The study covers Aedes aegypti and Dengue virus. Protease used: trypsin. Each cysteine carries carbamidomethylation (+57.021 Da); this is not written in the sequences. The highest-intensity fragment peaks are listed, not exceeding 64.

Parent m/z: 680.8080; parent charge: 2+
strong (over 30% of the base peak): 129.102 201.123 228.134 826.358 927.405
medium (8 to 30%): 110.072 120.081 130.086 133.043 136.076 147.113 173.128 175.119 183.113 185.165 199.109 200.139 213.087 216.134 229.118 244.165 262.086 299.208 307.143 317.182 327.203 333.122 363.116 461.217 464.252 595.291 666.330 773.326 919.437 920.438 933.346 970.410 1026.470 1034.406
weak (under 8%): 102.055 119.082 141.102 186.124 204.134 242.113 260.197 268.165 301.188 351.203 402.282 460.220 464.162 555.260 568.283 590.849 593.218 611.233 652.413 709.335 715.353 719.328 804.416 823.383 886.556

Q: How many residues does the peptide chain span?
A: 12 amino acid residues.

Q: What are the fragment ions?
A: {"147.113": "y1 +K", "307.143": "y2 +C", "555.260": "y4 +FT", "773.326": "y6 +AM[Oxidation]", "1034.406": "y8 +TC", "228.134": "b3 +GGI", "327.203": "b4 +V", "129.102": "y1-H2O", "130.086": "y1-NH3", "709.335": "y6-CH4SO", "970.410": "y8-CH4SO", "200.139": "a3", "299.208": "a4", "333.122": "internal TCA", "120.081": "immonium F", "133.043": "immonium C(cam)"}

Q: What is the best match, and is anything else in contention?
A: GGIVTCAM[Oxidation]FTCK [very high]

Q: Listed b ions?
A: b3 and b4.